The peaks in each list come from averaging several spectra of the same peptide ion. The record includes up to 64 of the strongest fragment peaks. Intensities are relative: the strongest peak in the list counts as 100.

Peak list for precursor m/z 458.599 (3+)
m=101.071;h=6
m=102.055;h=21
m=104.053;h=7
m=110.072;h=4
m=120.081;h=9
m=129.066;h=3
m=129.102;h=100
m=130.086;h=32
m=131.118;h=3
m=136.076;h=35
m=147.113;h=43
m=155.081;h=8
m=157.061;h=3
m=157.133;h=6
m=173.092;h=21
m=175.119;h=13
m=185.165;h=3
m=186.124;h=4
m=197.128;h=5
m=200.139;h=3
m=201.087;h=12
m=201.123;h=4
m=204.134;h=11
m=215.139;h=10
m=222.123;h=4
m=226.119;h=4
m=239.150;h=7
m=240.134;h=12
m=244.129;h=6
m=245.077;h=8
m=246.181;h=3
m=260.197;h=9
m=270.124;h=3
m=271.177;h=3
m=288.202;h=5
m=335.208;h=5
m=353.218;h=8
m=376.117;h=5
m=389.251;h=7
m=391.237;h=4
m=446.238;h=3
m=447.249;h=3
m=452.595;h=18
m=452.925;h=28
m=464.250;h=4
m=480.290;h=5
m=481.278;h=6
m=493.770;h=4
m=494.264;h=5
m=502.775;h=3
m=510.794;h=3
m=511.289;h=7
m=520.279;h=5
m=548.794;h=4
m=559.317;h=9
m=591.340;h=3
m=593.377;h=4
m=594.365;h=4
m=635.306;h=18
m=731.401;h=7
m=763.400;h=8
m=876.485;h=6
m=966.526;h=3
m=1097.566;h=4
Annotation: 101.07 (a1) | 102.06 (immonium E) | 104.05 (immonium M) | 120.08 (b2-H2O 2+) | 129.10 (y1-H2O) | 130.09 (y1-NH3) | 147.11 (y1) | 239.15 (b2-H2O) | 240.13 (b2-NH3) | 244.13 (internal-KD) | 245.08 (internal-DE) | 260.20 (y2) | 353.22 (b3-NH3) | 376.12 (internal-DEM) | 391.24 (y3) | 452.60 (precursor-H2O 3+) | 452.93 (precursor-NH3 3+) | 480.29 (b4-H2O) | 481.28 (b4-NH3) | 493.77 (y8-H2O 2+) | 494.26 (y8-NH3 2+) | 502.78 (y8 2+) | 520.28 (y4) | 548.79 (b9-H2O 2+) | 559.32 (y9 2+) | 593.38 (b5-H2O) | 594.37 (b5-NH3) | 635.31 (y5) | 763.40 (y6) | 876.49 (y7) | 966.53 (b8-NH3) | 1097.57 (b9-NH3)
Putative peptide: QKLQLKDEMLK [near certain]
PTMs: none | Chemical formula: C60H108N16O18S | Matched intensity: 66% | Protein match: Uncharacterized protein YdcH (ydcH, P0ACW6) | Species: Escherichia coli

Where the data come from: Organism(s): Escherichia coli. Fragmentation type: HCD.